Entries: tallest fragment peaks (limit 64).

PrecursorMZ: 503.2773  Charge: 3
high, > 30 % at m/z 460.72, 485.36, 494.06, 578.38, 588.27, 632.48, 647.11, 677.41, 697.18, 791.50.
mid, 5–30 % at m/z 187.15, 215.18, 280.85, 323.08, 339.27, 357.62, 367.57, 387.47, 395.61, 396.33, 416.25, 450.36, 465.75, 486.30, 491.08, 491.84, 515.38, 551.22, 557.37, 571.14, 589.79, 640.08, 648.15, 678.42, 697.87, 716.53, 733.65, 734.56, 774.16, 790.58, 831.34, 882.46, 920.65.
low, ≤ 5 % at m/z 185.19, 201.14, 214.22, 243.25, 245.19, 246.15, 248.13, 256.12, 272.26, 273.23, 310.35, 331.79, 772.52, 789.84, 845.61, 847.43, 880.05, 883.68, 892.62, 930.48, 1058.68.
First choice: QC[Carbamidomethyl]SIVWGVQPVVK[Label:13C(6)15N(2)]
Match confidence: 0.80
Observed mass: 1506.810 Da
Assignments: 450.36 y4, 578.38 y5, 339.27 y6++, 734.56 y7, 367.57 y7++, 920.65 y8, 460.72 y8++, 588.27 b5, 831.34 b7, 416.25 b7++, 930.48 b8, 465.75 b8++, 677.41 y6 or b12++

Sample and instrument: Sample organism: Staphylococcus aureus subsp. aureus str. Newman. The study examines how a T-box riboswitch and RNase III/RNase J-mediated RNA decay control the methionine biosynthesis operon metICFE-mdh in Staphylococcus aureus. For proteomics, bacteria grown in chemically defined medium without methionine were given methionine and sampled over time, both for label-free protein quantification and for protein half-life determination by a SILAC-style heavy/light arginine and lysine medium switch. Sample conditions: strain: Newman; material: cells; medium: chemically defined medium without methionine; treatment: methionine addition after methionine deprivation; dose: 10 mM methionine. The enzyme used for digestion was trypsin. Fragments were measured at unit resolution, so match them within 0.5 m/z.